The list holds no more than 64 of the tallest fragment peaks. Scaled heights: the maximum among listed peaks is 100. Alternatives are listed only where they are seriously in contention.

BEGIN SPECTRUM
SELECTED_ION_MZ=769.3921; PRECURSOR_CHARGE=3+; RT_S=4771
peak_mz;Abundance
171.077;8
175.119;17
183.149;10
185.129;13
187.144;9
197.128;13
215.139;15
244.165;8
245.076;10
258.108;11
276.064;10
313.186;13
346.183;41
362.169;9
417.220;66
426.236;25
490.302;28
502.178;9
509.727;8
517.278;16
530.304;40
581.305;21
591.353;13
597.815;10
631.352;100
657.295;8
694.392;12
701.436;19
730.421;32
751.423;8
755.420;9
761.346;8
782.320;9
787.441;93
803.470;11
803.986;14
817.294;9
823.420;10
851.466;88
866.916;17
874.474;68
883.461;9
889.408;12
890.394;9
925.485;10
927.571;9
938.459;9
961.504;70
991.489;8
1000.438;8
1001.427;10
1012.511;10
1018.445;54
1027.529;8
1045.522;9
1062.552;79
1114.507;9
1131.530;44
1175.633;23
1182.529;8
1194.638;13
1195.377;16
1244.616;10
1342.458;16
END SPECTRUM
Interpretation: LAQGFDEQELLTSSGVTLAGNR, probability 99%
Modifications: none
Calculated monoisotopic mass: 2305.1550 Da
Backbone bonds with an ion: 17 of 21
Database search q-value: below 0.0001
Protein match: Profilin (100114163, A0A7M7G7T1)
Location: 46-67
Organism: Nasonia vitripennis
Precursor neutral mass: 2305.154 Da
Order not shown by the fragments: L1-A2, G4-F5, D6-E7, G20-N21
Matched peaks: 175.119 y1, 346.183 y3, 417.220 y4, 530.304 y5, 631.352 y6, 730.421 y7, 787.441 y8, 874.474 y9, 961.504 y10, 1062.552 y11, 1175.633 y12, 185.129 b2, 313.186 b3, 517.278 b5, 761.346 b7, 889.408 b8, 1018.445 b9, 1131.530 b10, 1244.616 b11, 1045.522 y11-17, 1000.438 b9-18, 1001.427 b9-17, 1114.507 b10-17, 187.144 internal LT-28, 197.128 internal LT-18, 215.139 internal LT, 245.076 internal DE, 258.108 internal EQ, 502.178 internal DEQE
Further peaks fit a co-eluting peptide: KVFVGGLPPDIDEDEITASFR (3+), giving 581.305 y5, 694.392 y6, 701.436 b7, 938.459 y8, 1182.529 y10

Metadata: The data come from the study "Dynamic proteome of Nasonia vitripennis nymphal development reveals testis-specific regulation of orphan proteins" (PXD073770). Source organism: Nasonia vitripennis. Proteomic profiling of heads, legs and testes of Nasonia vitripennis males across four successive pupal stages (white, red-eyed white, bicolor, black nymph), with a focus on testis differentiation. Each tissue and stage was sampled as three independent pools of 64 wasps. The digest was prepared with trypsin. These spectra were measured on Q Exactive HF.